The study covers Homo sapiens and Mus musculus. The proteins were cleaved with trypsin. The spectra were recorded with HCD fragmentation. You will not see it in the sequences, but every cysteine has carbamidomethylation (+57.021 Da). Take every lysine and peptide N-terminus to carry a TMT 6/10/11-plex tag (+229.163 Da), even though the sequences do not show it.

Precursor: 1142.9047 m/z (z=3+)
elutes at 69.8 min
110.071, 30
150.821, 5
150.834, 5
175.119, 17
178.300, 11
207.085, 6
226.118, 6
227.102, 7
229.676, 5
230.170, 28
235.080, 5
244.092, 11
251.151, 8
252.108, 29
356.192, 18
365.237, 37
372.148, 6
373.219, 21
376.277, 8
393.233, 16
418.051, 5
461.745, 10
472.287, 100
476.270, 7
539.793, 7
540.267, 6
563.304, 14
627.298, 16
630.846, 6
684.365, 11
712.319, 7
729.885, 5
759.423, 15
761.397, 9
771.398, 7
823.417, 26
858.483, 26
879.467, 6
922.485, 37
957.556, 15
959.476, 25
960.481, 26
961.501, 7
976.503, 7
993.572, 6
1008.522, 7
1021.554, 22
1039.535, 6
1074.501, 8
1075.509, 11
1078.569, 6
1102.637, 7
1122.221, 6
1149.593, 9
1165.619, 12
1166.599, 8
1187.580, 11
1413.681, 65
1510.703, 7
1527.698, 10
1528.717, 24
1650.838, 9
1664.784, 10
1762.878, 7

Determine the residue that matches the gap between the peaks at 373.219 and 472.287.
The two peaks differ by 99.068; this matches valine (V), residue mass 99.068.

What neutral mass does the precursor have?
3425.692 Da, the result of (m/z minus 1.00728) times 3.

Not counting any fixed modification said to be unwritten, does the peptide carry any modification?
Yes, the following: oxidation on M2.

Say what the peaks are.
y_1+ = 175.119, y_3+ = 373.219, y_4+ = 472.287, y_6+ = 684.365, y_7+ = 771.398, y_9+ = 959.476, y_10+ = 1074.501, y_11+ = 1187.580, y_13+ = 1413.681, y_15+ = 1664.784, b_1+ = 393.233, b_2+ = 540.267, b_3+ = 627.298, b_5+ = 823.417, b_6+ = 922.485, b_7+ = 1021.554, b_8+ = 1078.569, b_9+ = 1165.619, y_3-NH3+ = 356.192, y_14-NH3+ = 1510.703, b_2-CH4SO+ = 476.270, b_3-CH4SO+ = 563.304, b_5-CH4SO+ = 759.423, b_6-CH4SO+ = 858.483, b_7-CH4SO+ = 957.556, a_1+ = 365.237, PE internal = 227.102, NE internal = 244.092, LH internal = 251.151, HN internal = 252.108, NEQ internal = 372.148, immonium H = 110.071, cleaved tag = 230.170, y_9+ isotope = 960.481, y_10+ isotope = 1075.509

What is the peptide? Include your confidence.
YM[+15.9949]SPVVVGSLNEQLHNPELDTSSPDVPTR
Confidence: secure, 99%